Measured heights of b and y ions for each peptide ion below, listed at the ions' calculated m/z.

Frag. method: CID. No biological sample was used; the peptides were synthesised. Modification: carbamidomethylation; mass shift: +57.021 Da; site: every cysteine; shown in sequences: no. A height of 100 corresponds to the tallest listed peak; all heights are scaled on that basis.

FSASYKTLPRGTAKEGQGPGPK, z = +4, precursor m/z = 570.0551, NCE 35
199.624,1 y4^2+
228.134,1 y5^2+
235.108,10 b2
244.166,13 y2
292.164,4 y6^2+
301.187,2 y3
306.145,1 b3
320.674,1 y7^2+
323.510,1 y10^3+
357.193,1 y11^3+
376.200,2 y12^3+
384.545,1 b10^3+
385.196,1 y8^2+
393.177,2 b4
393.195,2 b7^2+
398.240,6 y4
428.234,1 y13^3+
437.235,2 b12^3+
449.243,5 y9^2+
455.261,19 y5
460.585,5 y14^3+
460.914,5 b13^3+
498.263,9 b9^2+
498.279,9 y15^3+
503.612,4 b14^3+
531.962,34 y16^3+
535.285,5 y11^2+
546.626,9 b15^3+
556.240,6 b5
565.634,1 b16^3+
583.320,5 y6
604.825,2 b11^2+
608.320,3 b17^3+
627.327,4 b18^3+
640.341,27 y7
655.349,4 b12^2+
658.025,41 y19^3+
684.335,7 b6
690.373,28 y14^2+
690.867,28 b13^2+
710.715,100 y21^3+
711.036,100 b21^3+
746.915,8 y15^2+
754.915,32 b14^2+
769.384,14 y8
785.383,3 b7
797.439,60 y16^2+
819.436,2 b15^2+
847.947,1 b16^2+
861.487,12 y17^2+
897.479,3 y9
898.467,2 b8
911.976,1 b17^2+
940.487,1 b18^2+
943.018,2 y18^2+
968.516,1 y10
986.534,2 y19^2+
995.520,1 b9
1017.524,1 b20^2+
1065.569,1 y21^2+
1069.564,1 y11
1126.585,1 y12
1151.621,1 b10
1309.690,1 b12
1380.727,1 b13

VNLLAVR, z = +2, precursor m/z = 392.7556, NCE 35
175.119,7 y1
214.119,63 b2
274.187,11 y2
286.200,3 y5^2+
327.203,44 b3
343.221,3 y6^2+
345.224,73 y3
440.287,15 b4
458.309,73 y4
511.324,6 b5
571.393,100 y5
610.392,4 b6
685.436,11 y6

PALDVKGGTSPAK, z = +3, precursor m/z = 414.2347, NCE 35
147.113,3 y1
158.105,1 y3^2+
169.097,7 b2
218.150,1 y2
252.145,1 y5^2+
282.181,3 b3
312.689,2 b6^2+
315.203,3 y3
341.200,1 b7^2+
369.711,2 b8^2+
373.214,14 y8^2+
397.208,100 b4
402.235,6 y4
420.235,1 b9^2+
422.748,97 y9^2+
463.751,1 b10^2+
480.261,7 y10^2+
496.277,7 b5
503.282,2 y5
512.277,1 b11^2+
536.803,29 y11^2+
547.796,7 b12^2+
560.304,3 y6
572.322,31 y12^2+
617.325,54 y7
624.372,2 b6
681.393,1 b7
738.414,1 b8
745.420,1 y8
844.489,1 y9
926.494,1 b10
959.516,1 y10

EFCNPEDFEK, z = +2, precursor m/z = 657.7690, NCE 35
276.155,9 y2
277.118,2 b2
382.677,1 y6^2+
423.224,13 y3
437.149,4 b3
439.698,1 y7^2+
519.714,19 y8^2+
538.251,14 y4
551.192,4 b4
593.248,1 y9^2+
667.293,3 y5
764.346,100 y6
777.287,1 b6
878.389,32 y7
892.314,3 b7
1038.420,11 y8
1039.383,6 b8
1168.425,1 b9

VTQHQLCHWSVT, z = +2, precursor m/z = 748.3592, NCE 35
219.134,1 y2
306.166,1 y3
329.182,1 b3
354.195,1 b6^2+
395.171,1 y6^2+
466.241,4 b4
492.245,5 y4
502.740,11 b8^2+
515.742,1 y8^2+
584.272,4 y9^2+
594.299,8 b5
595.780,55 b9^2+
629.304,12 y5
639.296,47 b10^2+
648.301,5 y10^2+
688.830,100 b11^2+
698.825,7 y11^2+
707.383,12 b6
789.335,7 y6
867.414,10 b7
902.419,6 y7
1004.473,20 b8
1030.477,4 y8
1167.536,7 y9
1190.552,4 b9
1277.584,2 b10
1295.595,1 y10
1376.653,1 b11

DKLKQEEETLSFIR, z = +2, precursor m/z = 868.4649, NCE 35
244.129,1 b2
288.203,1 y2
357.213,9 b3
433.243,1 y7^2+
435.271,5 y3
436.230,1 b7^2+
485.308,6 b4
522.303,15 y4
551.275,1 b9^2+
562.285,1 y9^2+
613.367,4 b5
626.314,1 y10^2+
635.388,8 y5
651.333,1 b11^2+
690.362,30 y11^2+
736.435,22 y6
742.409,6 b6
746.904,31 y12^2+
781.409,2 b13^2+
810.951,100 y13^2+
865.478,1 y7
871.452,1 b7
994.520,30 y8
1000.495,6 b8
1101.542,3 b9
1123.563,48 y9
1214.626,8 b10
1251.622,54 y10
1301.658,3 b11
1379.717,21 y11
1448.727,2 b12
1492.801,5 y12
1561.811,4 b13

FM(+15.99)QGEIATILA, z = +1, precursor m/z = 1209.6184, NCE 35
423.170,2 b3
601.392,1 y6
609.234,3 b5
722.318,12 b6
730.435,1 y7
787.456,1 y8
793.355,16 b7
894.403,11 b8
1007.487,100 b9
1120.571,42 b10

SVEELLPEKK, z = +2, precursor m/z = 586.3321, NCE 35
187.108,9 b2
275.208,33 y2
316.150,6 b3
364.239,1 y6^2+
404.250,2 y3
428.761,3 y7^2+
445.193,16 b4
493.282,55 y8^2+
501.303,100 y4
513.279,3 b9^2+
542.816,7 y9^2+
558.277,25 b5
614.387,44 y5
671.361,30 b6
727.471,32 y6
768.414,1 b7
856.514,32 y7
897.456,17 b8
985.556,50 y8
1025.551,1 b9
1084.625,1 y9

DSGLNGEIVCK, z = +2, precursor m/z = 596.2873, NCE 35
203.066,4 b2
260.088,12 b3
307.143,29 y2
353.184,1 y6^2+
373.172,22 b4
406.212,31 y3
410.205,2 y7^2+
466.747,3 y8^2+
487.215,23 b5
495.258,21 y9^2+
519.296,22 y4
538.774,5 y10^2+
544.236,8 b6
648.339,8 y5
673.279,9 b7
705.360,48 y6
786.363,16 b8
819.403,100 y7
885.431,22 b9
932.487,6 y8
989.508,16 y9
1045.462,17 b10

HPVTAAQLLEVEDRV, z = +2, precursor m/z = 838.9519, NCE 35
235.119,5 b2
274.187,8 y2
334.187,1 b3
353.188,7 b7^2+
389.214,9 y3
430.230,1 y7^2+
435.235,4 b4
466.272,2 b9^2+
506.272,5 b5
518.257,11 y4
577.309,6 b6
580.327,10 b11^2+
586.320,6 y10^2+
617.325,23 y5
644.848,5 b12^2+
672.362,7 y12^2+
702.362,11 b13^2+
705.368,10 b7
746.368,39 y6
770.422,69 y14^2+
780.412,100 b14^2+
859.452,14 y7
931.536,5 b9
972.536,10 y8
1060.579,8 b10
1100.595,14 y9
1159.647,6 b11
1171.632,16 y10
1242.669,11 y11
1288.690,4 b12
1343.717,30 y12
1403.717,5 b13
1442.785,63 y13
1539.838,7 y14

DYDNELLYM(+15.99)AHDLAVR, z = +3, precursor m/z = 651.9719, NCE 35
229.658,1 y4^2+
274.187,1 y2
279.098,7 b2
287.171,1 y5^2+
345.224,1 y3
355.701,1 y6^2+
391.219,2 y7^2+
394.124,4 b3
458.309,2 y4
464.737,12 y8^2+
508.167,2 b4
546.269,28 y9^2+
573.336,2 y5
602.811,35 y10^2+
637.210,10 b5
659.353,11 y11^2+
710.394,2 y6
723.874,13 y12^2+
748.804,1 b12^2+
750.294,4 b6
780.896,25 y13^2+
781.432,25 y7
805.346,1 b13^2+
838.409,100 y14^2+
840.864,1 b14^2+
863.378,5 b7
890.398,2 b15^2+
919.941,1 y15^2+
928.467,1 y8
1026.442,1 b8
1091.530,1 y9
1173.477,1 b9
1204.614,1 y10
1244.514,1 b10
1675.811,1 y14